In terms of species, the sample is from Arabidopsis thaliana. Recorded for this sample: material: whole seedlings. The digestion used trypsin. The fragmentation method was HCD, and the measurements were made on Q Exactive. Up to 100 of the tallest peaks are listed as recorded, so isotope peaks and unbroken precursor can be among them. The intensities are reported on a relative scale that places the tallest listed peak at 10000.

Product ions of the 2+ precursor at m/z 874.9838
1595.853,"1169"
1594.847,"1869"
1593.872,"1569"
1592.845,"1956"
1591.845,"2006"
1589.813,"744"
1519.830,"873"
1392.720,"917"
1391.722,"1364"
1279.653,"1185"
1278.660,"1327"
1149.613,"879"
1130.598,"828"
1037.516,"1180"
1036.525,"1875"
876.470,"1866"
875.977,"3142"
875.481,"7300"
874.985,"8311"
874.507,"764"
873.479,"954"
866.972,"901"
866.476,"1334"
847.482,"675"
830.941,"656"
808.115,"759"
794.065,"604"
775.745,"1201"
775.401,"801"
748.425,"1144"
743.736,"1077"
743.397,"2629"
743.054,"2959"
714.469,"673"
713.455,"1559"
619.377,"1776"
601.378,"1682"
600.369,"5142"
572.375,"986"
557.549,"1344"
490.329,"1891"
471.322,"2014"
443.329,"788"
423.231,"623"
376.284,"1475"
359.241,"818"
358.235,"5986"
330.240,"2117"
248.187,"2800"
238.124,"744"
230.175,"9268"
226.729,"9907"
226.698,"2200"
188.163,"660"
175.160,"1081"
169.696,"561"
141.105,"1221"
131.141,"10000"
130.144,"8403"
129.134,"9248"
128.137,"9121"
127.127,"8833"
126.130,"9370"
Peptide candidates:
#1 [+229.1629]-QIEIC[+57.0215]QEENK[+229.1629] (very strong)
PTMs: a TMT 6/10/11-plex tag on the N-terminus, carbamidomethylation on C5 and a TMT 6/10/11-plex tag on K10 | Formula: C68[13C]8H127N17[15N]2O25S | Calculated mass: 1747.9180 Da | Precursor mass error: +20.0 ppm | Bonds covered: 8 of 9 | Neutral mass: 1747.953 Da
Annotated peaks:
* 126.130 = tag reporter
* 127.127 = tag reporter
* 128.137 = tag reporter
* 129.134 = tag reporter
* 130.144 = tag reporter
* 131.141 = tag reporter
* 230.175 = whole tag
* 330.240 = a1
* 358.235 = b1
* 359.241 = b1 iso1
* 376.284 = y1
* 443.329 = a2
* 471.322 = b2
* 490.329 = y2
* 572.375 = a3
* 600.369 = b3
* 601.378 = b3 iso1
* 619.377 = y3
* 713.455 = b4
* 714.469 = b4 iso1
* 748.425 = y4
* 866.476 = prec-NH3++
* 866.972 = prec-NH3++ iso1
* 874.985 = prec++
* 875.481 = prec++ iso1
* 875.977 = prec++ iso2
* 876.470 = prec++ iso3
* 1036.525 = y6
* 1037.516 = y6 iso1
* 1130.598 = b7
* 1149.613 = y7
* 1278.660 = y8
* 1279.653 = y8 iso1
* 1391.722 = y9
* 1392.720 = y9 iso1